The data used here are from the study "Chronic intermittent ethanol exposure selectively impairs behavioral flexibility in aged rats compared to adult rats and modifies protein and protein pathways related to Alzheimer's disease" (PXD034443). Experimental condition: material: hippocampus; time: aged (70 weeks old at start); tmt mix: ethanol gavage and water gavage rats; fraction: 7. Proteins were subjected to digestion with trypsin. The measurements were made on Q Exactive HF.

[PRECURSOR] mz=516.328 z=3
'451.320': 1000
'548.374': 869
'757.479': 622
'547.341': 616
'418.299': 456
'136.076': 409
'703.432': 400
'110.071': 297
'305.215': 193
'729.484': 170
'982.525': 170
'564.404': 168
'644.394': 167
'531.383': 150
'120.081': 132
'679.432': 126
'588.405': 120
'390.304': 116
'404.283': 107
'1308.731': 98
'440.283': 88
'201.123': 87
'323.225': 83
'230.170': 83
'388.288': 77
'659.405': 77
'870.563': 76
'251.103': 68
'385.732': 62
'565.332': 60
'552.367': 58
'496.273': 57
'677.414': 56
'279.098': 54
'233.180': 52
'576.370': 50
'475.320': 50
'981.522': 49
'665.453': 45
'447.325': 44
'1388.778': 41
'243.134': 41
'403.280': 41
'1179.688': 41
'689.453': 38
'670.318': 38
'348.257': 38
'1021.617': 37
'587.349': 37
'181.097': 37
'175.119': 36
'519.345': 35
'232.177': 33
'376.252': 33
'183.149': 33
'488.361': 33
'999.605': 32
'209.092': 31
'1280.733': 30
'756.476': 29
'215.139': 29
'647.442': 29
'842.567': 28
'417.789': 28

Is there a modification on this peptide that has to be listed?
Yep: a TMTpro tag on the N-terminus and a TMTpro tag on K8.

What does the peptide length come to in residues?
It contains 8 residues.

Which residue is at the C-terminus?
Lysine, i.e. K.

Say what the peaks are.
int. LE-CO	215.14
int. LE	243.13
cleaved tag	305.22
a1	390.30
b1	418.30
y1	451.32
a2	519.35
b2	547.34
y2	548.37
b3	644.39
y3-H2O	659.41
y3	677.41
a4	729.48
b4	757.48
a5	842.57
b5	870.56
b6	999.61

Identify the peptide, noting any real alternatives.
(+304.21)-LEPLLEPK(+304.21) (0.99)
Likely interfering peptide: (+304.21)-ILGDYDIK(+304.21) (3+, m/z 515.64): b2 531.38, y2 564.40, b3 588.41, y3 679.43, b4 703.43, b6 981.52